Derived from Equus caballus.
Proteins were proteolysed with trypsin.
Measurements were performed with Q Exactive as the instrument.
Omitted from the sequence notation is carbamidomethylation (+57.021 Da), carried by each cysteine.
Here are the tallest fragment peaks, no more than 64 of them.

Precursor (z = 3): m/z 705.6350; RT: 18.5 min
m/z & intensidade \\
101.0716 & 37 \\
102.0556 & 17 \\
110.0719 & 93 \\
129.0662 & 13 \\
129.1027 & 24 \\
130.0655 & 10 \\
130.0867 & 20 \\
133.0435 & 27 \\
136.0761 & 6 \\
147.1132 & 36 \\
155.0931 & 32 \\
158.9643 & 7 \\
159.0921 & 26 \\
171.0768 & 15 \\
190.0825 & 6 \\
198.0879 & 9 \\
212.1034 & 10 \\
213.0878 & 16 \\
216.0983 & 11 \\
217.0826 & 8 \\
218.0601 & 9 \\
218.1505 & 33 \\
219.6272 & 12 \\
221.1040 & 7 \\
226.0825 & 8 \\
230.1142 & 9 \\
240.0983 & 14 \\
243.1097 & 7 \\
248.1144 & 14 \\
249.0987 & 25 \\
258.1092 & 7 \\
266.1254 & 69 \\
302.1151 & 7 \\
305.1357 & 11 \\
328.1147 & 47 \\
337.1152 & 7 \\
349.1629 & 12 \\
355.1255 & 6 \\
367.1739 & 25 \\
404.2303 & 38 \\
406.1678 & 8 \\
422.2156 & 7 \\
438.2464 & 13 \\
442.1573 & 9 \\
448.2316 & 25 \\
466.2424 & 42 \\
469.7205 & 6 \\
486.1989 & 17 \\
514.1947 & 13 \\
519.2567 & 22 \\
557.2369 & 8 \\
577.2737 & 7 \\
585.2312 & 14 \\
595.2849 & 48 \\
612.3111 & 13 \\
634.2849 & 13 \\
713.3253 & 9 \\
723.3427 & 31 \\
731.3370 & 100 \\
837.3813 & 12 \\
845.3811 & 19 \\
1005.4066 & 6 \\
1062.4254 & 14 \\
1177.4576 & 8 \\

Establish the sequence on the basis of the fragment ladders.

The precursor is at m/z 705.6350, its charge is 3+, and its neutral mass is 2113.883 Da.

y ladder as read from the C-terminus, with water plus a proton (19.018) as the base:
y1 147.1132: +128.0954 = K
y2 218.1505: +71.0373 = A
y3 404.2303: +186.0798 = W
y4 519.2567: +115.0264 = D
y5 634.2849: +115.0282 = D
y6 731.3370: +97.0521 = P
y7 845.3811: +114.0441 = N
y8 1005.4066: +160.0255 = C(+57.02)
y9 1062.4254: +57.0188 = G
y10 1177.4576: +115.0322 = D
Gap between the last y ion and the whole peptide (MH+): 937.43 = a gap, not read here

b ions in order from the N-terminus, measured from a proton (1.007):
b2 266.1254: +265.1181 = perhaps H + Q (order unknown)
b3 367.1739: +101.0485 = T
b4 466.2424: +99.0685 = V
b5 595.2849: +129.0425 = E
b6 723.3427: +128.0578 = Q
b7 837.3813: +114.0386 = N

Between the cleavages of b 837.3813 and y 1177.4576, by the precursor mass: 101.06 = T

That gives {265.1181}TVEQNTDGCNPDDWAK; these steps do not settle the rest.

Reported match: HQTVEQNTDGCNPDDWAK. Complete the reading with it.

265.1181 = HQ (calculated 265.117)
The peptide's calculated mass is 2113.876 Da.

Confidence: 0.99
Peak labels:
101.0716	imm. Q
102.0556	imm. E
110.0719	imm. H
129.1027	y1-H2O
130.0867	y1-NH3
133.0435	imm. C(cam)
147.1132	y1
159.0921	imm. W
198.0879	int. NT-H2O
212.1034	int. NP
213.0878	int. PD
216.0983	int. NT
217.0826	int. TD
218.0601	int. GC
218.1505	y2
230.1142	int. QT
240.0983	int. EQ-H2O
243.1097	int. QN
248.1144	b2-H2O
249.0987	b2-NH3
258.1092	int. EQ
266.1254	b2
302.1151	int. DW
328.1147	int. PDD
349.1629	b3-H2O
367.1739	b3
404.2303	y3
438.2464	a4
442.1573	int. NPDD
448.2316	b4-H2O
466.2424	b4
469.7205	b8²⁺
514.1947	int. PDDW
519.2567	y4
577.2737	b5-H2O
585.2312	int. PDDWA
595.2849	b5
634.2849	y5
713.3253	y6-H2O
723.3427	b6
731.3370	y6
837.3813	b7
845.3811	y7
1005.4066	y8
1062.4254	y9
1177.4576	y10